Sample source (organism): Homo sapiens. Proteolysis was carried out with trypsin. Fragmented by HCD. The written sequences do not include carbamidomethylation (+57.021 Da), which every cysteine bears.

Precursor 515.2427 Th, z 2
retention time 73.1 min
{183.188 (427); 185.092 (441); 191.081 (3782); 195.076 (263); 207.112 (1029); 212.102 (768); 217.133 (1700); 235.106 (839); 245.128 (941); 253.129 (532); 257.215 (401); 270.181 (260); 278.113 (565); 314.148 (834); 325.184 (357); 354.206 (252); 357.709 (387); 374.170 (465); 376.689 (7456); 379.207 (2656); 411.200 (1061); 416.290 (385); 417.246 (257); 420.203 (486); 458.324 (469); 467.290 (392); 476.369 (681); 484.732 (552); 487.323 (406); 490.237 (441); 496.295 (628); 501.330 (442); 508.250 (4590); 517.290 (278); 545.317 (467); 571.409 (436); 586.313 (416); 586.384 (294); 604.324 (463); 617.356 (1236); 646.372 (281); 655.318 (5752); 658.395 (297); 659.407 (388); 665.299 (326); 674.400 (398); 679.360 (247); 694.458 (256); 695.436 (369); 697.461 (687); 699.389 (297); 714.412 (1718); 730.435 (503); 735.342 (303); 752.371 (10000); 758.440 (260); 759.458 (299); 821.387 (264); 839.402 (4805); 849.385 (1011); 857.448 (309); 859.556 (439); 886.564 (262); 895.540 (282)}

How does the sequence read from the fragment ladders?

Precursor (2+) at m/z 515.2427: neutral mass 1028.471 Da.

y ions, from the C-terminus, starting at water plus a proton (19.018):
y? 379.207: +360.189 = an unread stretch
y? 508.250: +129.043 = E
y? 655.318: +147.068 = F
y? 752.371: +97.053 = P
y? 839.402: +87.031 = S
MH+ exceeds the last y ion by 190.08, corresponding to F with the terminal +43.01

b ladder, read from the N-terminal end, beginning with a proton (1.007):
b1 191.081: +190.074 = F with the terminal +43.01
b2 278.113: +87.032 = S

Partial sequence: (carb)-FSPFE{360.189}.

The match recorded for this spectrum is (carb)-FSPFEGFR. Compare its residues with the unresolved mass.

- GFR: calculated 360.191, observed 360.189
Whole peptide: calculated 1028.472 Da, measured 1028.471.

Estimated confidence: almost certain, 99%
Fragment ions: SP internal = 185.09, b1 = 191.08, PF-CO internal = 217.13, PF internal = 245.13, b2 = 278.11, PFE internal = 374.17, y6 2+ = 376.69, y3 = 379.21, y7-H2O 2+ = 411.20, y7 2+ = 420.20, y4-H2O = 490.24, y4 = 508.25, y5 = 655.32, y6-NH3 = 735.34, y6 = 752.37, y7-H2O = 821.39, y7 = 839.40